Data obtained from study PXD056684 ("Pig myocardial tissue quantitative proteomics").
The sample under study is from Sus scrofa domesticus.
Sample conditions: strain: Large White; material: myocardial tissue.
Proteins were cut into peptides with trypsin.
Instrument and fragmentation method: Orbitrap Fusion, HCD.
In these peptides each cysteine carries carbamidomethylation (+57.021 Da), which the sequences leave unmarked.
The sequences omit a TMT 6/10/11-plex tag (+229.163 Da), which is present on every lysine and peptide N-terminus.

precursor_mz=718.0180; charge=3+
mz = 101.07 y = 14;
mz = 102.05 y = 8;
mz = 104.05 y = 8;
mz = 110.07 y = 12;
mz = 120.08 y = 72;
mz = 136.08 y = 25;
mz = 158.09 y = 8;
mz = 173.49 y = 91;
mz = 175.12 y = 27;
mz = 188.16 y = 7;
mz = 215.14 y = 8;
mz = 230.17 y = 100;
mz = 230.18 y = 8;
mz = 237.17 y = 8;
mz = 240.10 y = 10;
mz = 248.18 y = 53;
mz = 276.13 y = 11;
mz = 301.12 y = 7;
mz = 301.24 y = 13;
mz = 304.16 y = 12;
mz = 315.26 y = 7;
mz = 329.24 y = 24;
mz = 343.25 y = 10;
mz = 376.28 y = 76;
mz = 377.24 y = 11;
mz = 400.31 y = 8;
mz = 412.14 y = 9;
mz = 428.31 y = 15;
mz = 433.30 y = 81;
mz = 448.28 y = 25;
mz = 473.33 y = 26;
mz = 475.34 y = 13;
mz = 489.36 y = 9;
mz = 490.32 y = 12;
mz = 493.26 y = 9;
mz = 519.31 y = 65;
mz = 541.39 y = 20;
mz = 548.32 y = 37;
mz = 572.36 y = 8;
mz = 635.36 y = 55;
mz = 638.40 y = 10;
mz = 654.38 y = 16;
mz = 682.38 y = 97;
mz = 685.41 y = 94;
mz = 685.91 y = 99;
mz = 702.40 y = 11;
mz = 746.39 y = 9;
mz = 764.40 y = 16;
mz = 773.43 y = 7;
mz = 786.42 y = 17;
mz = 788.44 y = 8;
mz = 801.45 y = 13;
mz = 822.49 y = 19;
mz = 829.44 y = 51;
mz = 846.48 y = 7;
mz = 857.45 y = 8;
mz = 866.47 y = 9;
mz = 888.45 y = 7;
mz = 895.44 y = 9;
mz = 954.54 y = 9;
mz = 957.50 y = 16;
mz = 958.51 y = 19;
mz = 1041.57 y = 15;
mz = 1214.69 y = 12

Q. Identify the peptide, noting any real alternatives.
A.
- FAAYFQQGDMESN(+0.98)GK 99%

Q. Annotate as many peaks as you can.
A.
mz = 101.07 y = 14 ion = imm. Q;
mz = 102.05 y = 8 ion = imm. E;
mz = 104.05 y = 8 ion = imm. M;
mz = 110.07 y = 12 ion = ?;
mz = 120.08 y = 72 ion = imm. F;
mz = 136.08 y = 25 ion = imm. Y;
mz = 158.09 y = 8 ion = ?;
mz = 173.49 y = 91 ion = ?;
mz = 175.12 y = 27 ion = ?;
mz = 188.16 y = 7 ion = ?;
mz = 215.14 y = 8 ion = ?;
mz = 230.17 y = 100 ion = cleaved tag;
mz = 230.18 y = 8 ion = ?;
mz = 237.17 y = 8 ion = ?;
mz = 240.10 y = 10 ion = ?;
mz = 248.18 y = 53 ion = ?;
mz = 276.13 y = 11 ion = internal FQ;
mz = 301.12 y = 7 ion = internal QGD;
mz = 301.24 y = 13 ion = ?;
mz = 304.16 y = 12 ion = ?;
mz = 315.26 y = 7 ion = ?;
mz = 329.24 y = 24 ion = ?;
mz = 343.25 y = 10 ion = ?;
mz = 376.28 y = 76 ion = y1;
mz = 377.24 y = 11 ion = b1;
mz = 400.31 y = 8 ion = ?;
mz = 412.14 y = 9 ion = ?;
mz = 428.31 y = 15 ion = ?;
mz = 433.30 y = 81 ion = y2;
mz = 448.28 y = 25 ion = b2;
mz = 473.33 y = 26 ion = ?;
mz = 475.34 y = 13 ion = ?;
mz = 489.36 y = 9 ion = ?;
mz = 490.32 y = 12 ion = ?;
mz = 493.26 y = 9 ion = ?;
mz = 519.31 y = 65 ion = b3;
mz = 541.39 y = 20 ion = ?;
mz = 548.32 y = 37 ion = y3;
mz = 572.36 y = 8 ion = ?;
mz = 635.36 y = 55 ion = y4;
mz = 638.40 y = 10 ion = ?;
mz = 654.38 y = 16 ion = a4;
mz = 682.38 y = 97 ion = b4;
mz = 685.41 y = 94 ion = ?;
mz = 685.91 y = 99 ion = ?;
mz = 702.40 y = 11 ion = ?;
mz = 746.39 y = 9 ion = y5-H2O;
mz = 764.40 y = 16 ion = y5;
mz = 773.43 y = 7 ion = ?;
mz = 786.42 y = 17 ion = ?;
mz = 788.44 y = 8 ion = ?;
mz = 801.45 y = 13 ion = a5;
mz = 822.49 y = 19 ion = ?;
mz = 829.44 y = 51 ion = b5;
mz = 846.48 y = 7 ion = ?;
mz = 857.45 y = 8 ion = ?;
mz = 866.47 y = 9 ion = ?;
mz = 888.45 y = 7 ion = ?;
mz = 895.44 y = 9 ion = y6;
mz = 954.54 y = 9 ion = ?;
mz = 957.50 y = 16 ion = b6;
mz = 958.51 y = 19 ion = b6 isotope;
mz = 1041.57 y = 15 ion = ?;
mz = 1214.69 y = 12 ion = ?

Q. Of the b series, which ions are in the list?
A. b1, b2, b3, b4, b5 and b6.